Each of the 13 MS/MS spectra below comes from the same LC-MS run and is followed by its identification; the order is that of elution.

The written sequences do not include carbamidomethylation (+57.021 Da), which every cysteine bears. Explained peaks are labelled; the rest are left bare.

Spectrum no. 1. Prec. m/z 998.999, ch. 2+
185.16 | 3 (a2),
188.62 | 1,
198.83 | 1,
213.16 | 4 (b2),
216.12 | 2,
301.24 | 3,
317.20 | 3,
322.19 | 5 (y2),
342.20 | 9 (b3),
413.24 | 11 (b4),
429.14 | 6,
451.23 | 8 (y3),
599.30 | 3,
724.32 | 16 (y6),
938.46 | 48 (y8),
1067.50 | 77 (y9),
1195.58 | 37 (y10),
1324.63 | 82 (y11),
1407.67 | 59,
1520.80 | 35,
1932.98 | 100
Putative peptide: IVEALM(ox)EKETLTGDEFR [near certain, 99%]
Modified residues: oxidation on M6
Chemical formula: C86H141N21O31S
Theoretical neutral mass: 1995.9823 Da
Source protein: AAA+ ATPase domain-containing protein (CHLRE_17g720050v5, A8J6C7)
Location: 637-653
Measured neutral mass: 1995.983 Da

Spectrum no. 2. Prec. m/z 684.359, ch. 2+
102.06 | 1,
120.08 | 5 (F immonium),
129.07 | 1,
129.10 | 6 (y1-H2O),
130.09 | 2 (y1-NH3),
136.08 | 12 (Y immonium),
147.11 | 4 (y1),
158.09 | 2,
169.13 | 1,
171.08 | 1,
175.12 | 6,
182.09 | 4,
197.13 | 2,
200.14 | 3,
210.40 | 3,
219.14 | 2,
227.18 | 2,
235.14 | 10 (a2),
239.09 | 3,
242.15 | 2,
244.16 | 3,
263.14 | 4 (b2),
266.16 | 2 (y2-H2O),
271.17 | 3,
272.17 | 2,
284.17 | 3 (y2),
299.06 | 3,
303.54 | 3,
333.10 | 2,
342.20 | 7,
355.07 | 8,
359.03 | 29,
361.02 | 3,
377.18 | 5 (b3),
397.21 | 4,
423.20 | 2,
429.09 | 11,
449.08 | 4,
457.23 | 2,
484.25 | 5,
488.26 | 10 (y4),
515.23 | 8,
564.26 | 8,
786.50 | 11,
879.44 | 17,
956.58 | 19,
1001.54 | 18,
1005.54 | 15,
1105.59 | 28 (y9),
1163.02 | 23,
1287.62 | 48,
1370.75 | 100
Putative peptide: YVNINYLGFHK [near certain, 99%]
Modified residues: none
Chemical formula: C66H94N16O16
Theoretical neutral mass: 1366.7034 Da
Source protein: SPX domain-containing protein (CHLRE_09g402775v5, A0A2K3DF66)
Location: 128-138
Measured neutral mass: 1366.703 Da

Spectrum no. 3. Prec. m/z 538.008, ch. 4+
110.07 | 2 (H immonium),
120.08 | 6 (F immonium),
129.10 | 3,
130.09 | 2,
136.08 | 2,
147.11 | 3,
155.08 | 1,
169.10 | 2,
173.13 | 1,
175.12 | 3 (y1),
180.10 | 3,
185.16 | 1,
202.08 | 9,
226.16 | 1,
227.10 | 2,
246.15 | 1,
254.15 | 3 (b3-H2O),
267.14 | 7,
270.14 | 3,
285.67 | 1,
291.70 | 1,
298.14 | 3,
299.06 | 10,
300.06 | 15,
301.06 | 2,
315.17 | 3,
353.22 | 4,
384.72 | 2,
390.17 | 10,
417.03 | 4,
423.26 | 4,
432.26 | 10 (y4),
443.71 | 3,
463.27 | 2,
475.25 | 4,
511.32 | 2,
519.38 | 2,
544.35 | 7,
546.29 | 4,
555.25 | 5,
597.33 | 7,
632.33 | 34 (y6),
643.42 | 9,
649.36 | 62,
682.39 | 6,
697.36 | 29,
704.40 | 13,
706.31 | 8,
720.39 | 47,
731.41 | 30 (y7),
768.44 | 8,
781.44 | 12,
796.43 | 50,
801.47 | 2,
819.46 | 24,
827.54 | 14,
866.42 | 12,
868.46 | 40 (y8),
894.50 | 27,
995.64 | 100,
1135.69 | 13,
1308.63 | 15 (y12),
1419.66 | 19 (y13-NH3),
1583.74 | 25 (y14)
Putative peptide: ASLM(ox)FFQDSTHHVAESIGR [very likely, 90%]
Modified residues: oxidation on M4
Chemical formula: C93H141N27O30S
Theoretical neutral mass: 2148.0058 Da
Source protein: mitochondrial processing peptidase (CHLRE_12g523850v5, A8J5P7)
Location: 412-430
Measured neutral mass: 2148.003 Da

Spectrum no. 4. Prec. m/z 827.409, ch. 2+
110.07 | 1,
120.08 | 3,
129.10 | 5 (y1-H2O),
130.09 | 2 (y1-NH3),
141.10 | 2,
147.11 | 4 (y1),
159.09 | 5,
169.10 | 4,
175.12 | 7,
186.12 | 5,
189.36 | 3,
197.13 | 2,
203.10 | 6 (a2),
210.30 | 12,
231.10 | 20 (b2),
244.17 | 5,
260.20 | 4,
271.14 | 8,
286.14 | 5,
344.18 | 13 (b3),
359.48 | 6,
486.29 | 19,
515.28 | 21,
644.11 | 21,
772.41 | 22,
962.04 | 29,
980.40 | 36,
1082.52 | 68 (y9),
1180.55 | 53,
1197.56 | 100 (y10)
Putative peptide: TEIIDGEALRDMYK [very likely, 90%]
Modified residues: none
Chemical formula: C71H116N18O25S
Theoretical neutral mass: 1652.8080 Da
Source protein: Phosphoglycerate dehydrogenase (CHLRE_07g344400v5, A0A2K3DKV5)
Location: 325-338
Measured neutral mass: 1652.803 Da

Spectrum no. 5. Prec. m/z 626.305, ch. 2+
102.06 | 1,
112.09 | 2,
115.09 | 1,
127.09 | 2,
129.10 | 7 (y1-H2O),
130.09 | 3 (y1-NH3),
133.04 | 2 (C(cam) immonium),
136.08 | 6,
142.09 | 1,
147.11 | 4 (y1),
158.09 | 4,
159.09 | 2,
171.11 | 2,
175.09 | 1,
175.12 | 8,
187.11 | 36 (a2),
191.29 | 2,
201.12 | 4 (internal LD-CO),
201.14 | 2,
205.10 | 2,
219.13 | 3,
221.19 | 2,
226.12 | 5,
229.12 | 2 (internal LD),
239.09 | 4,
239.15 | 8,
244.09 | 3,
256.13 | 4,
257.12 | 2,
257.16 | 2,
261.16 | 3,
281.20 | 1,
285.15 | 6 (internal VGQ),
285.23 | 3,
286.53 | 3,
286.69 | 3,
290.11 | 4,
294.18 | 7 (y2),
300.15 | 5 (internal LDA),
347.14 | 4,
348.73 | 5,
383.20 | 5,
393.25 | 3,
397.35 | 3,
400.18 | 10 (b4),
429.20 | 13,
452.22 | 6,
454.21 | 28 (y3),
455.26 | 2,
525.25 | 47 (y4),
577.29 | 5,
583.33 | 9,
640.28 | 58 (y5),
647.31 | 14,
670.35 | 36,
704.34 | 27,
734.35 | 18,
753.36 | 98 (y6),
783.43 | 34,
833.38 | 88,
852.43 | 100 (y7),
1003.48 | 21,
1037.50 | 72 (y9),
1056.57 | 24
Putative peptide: DVGQVLDACFK [near certain, 99%]
Modified residues: only the fixed ones
Chemical formula: C54H86N14O18S
Theoretical neutral mass: 1250.5965 Da
Measured neutral mass: 1250.595 Da

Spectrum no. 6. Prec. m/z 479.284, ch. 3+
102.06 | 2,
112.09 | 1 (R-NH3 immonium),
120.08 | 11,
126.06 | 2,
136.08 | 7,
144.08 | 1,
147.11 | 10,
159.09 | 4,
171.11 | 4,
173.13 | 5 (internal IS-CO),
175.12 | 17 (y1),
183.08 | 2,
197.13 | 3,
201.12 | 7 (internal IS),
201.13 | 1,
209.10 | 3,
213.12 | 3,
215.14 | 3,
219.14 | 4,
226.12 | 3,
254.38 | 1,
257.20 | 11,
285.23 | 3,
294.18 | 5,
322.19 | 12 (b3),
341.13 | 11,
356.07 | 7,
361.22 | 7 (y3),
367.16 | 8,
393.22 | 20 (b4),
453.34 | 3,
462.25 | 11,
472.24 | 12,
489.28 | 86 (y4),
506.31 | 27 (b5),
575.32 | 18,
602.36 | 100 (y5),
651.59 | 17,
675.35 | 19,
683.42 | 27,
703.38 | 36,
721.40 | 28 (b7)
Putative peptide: AIHAISQIIQSVR [near certain, 99%]
Modified residues: none
Chemical formula: C63H110N20O18
Theoretical neutral mass: 1434.8307 Da
Source protein: Uncharacterized protein (CHLRE_16g663450v5, A0A2K3CTP3)
Location: 255-267
Measured neutral mass: 1434.830 Da

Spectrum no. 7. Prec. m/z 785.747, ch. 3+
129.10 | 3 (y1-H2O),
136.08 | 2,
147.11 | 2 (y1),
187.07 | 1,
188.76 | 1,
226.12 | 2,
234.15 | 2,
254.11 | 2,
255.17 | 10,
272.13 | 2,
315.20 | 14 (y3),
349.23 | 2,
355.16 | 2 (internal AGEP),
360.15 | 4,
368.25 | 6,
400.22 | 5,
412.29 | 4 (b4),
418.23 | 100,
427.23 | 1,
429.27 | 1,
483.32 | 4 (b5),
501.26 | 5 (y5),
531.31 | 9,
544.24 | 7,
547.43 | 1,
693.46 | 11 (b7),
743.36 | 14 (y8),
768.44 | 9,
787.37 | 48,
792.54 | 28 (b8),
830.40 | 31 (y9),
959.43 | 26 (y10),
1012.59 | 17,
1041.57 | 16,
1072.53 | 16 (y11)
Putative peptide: KLGIAPIVM(ox)SAGELESGNAGEPAK [very likely, 90%]
Modified residues: oxidation on M9
Chemical formula: C101H171N27O35S
Theoretical neutral mass: 2354.2152 Da
Measured neutral mass: 2354.219 Da

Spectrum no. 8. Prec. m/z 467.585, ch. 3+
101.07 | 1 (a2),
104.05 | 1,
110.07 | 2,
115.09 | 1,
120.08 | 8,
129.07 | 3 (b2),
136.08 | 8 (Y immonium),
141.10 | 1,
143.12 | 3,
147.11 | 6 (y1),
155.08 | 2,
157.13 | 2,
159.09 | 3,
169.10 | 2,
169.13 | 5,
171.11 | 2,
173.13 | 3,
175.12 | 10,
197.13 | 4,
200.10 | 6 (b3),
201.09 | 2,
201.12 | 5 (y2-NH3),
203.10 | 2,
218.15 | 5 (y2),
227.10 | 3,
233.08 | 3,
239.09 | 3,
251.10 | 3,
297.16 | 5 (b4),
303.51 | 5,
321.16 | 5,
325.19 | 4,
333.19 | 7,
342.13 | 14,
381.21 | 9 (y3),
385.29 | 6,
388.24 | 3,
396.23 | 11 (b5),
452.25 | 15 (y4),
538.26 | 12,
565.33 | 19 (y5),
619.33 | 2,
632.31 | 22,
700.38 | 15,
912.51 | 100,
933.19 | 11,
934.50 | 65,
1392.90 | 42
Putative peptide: AGAPVPEDVLAYAK [near certain, 99%]
Modified residues: none
Chemical formula: C64H101N15O20
Theoretical neutral mass: 1399.7347 Da
Source protein: Light-harvesting complex stress-related protein 1, chloroplastic (LHCSR1, P93664)
Location: 34-47
Measured neutral mass: 1399.733 Da

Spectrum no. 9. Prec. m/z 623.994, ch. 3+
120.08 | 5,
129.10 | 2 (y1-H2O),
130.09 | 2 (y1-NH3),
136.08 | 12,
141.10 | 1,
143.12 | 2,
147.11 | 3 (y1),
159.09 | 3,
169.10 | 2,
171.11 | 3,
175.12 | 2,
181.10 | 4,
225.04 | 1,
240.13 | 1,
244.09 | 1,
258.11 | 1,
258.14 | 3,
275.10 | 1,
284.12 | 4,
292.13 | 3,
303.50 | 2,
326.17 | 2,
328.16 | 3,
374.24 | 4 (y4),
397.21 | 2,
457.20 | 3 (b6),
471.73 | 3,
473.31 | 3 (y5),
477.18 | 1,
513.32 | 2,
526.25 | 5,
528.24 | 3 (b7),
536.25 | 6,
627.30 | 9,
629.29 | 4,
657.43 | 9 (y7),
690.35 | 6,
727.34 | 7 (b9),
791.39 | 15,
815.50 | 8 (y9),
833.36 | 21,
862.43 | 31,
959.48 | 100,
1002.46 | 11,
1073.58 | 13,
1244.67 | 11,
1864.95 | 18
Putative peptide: AAGEGAAQAAADASAALVGAVK [very likely, 90%]
Modified residues: none
Chemical formula: C78H132N24O29
Theoretical neutral mass: 1868.9592 Da
Source protein: Uncharacterized protein (CHLRE_05g230850v5, A0A2K3DRY6)
Location: 426-447
Measured neutral mass: 1868.960 Da

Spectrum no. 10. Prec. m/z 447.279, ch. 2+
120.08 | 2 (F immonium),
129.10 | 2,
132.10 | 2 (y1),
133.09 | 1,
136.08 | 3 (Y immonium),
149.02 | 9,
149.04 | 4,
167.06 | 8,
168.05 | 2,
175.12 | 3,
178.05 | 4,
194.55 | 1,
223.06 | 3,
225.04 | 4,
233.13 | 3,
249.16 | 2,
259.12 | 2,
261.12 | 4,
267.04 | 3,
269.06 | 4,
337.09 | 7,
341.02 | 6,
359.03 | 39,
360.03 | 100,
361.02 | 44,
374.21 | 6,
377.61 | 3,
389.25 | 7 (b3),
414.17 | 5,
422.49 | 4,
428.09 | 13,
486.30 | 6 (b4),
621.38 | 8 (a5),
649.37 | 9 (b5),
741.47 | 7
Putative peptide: KFIPYLL [very likely, 90%]
Modified residues: none
Chemical formula: C47H72N8O9
Theoretical neutral mass: 892.5422 Da
Source protein: Uncharacterized protein (CHLRE_03g145247v5, A8J328)
Location: 217-223
Measured neutral mass: 892.543 Da

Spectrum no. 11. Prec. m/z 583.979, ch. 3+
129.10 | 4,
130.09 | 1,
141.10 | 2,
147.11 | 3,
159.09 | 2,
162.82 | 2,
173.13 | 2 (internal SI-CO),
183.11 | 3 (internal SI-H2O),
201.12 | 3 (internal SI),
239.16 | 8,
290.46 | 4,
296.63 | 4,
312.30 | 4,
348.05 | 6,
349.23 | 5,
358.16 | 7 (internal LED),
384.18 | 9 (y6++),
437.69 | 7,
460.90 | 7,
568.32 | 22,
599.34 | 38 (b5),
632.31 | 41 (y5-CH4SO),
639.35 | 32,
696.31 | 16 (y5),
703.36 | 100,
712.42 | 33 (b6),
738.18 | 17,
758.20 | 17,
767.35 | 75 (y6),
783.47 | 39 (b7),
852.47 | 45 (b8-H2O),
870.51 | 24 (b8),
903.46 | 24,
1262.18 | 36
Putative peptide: KLEDLLASIAM(ox)M(ox)QVR [very likely, 90%]
Modified residues: oxidation on M11 and oxidation on M12
Chemical formula: C74H132N20O24S2
Theoretical neutral mass: 1748.9165 Da
Source protein: Transaldolase (CHLRE_01g032650v5, A0A2K3E6V1)
Location: 382-396
Measured neutral mass: 1748.915 Da

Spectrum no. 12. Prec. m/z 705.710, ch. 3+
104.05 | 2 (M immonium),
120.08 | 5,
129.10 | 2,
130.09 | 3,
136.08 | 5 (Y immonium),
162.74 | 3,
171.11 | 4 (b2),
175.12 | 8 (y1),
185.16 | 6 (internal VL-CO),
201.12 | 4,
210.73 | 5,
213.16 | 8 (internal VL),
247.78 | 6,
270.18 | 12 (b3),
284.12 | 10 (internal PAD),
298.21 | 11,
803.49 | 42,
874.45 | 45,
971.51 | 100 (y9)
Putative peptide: VAVLIPADYAMPEAGSELLR [very likely, 90%]
Modified residues: none
Chemical formula: C95H155N23O29S
Theoretical neutral mass: 2114.1082 Da
Source protein: Eukaryotic translation initiation factor 3 subunit C (CHLRE_04g217550v5, A0A2K3DTD5)
Location: 480-499
Measured neutral mass: 2114.108 Da

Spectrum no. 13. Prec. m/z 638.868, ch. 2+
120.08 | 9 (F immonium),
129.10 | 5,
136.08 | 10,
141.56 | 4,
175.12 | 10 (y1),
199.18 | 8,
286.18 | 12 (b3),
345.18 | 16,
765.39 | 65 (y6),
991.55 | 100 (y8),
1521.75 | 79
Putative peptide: TALILDIFSQR [very likely, 90%]
Modified residues: none
Chemical formula: C58H97N15O17
Theoretical neutral mass: 1275.7187 Da
Source protein: Hflx-type G domain-containing protein (CHLRE_16g665650v5, A0A2K3CTV7)
Location: 198-208
Measured neutral mass: 1275.721 Da

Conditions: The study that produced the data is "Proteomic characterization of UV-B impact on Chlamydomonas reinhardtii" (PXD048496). Sampled organism(s): Chlamydomonas reinhardtii. The sample: material: cells, membrane-enriched pellet; treatment: UV-B; time: 16 h; medium: High Salt Medium. Protease used: trypsin. Which instrument? Q Exactive HF.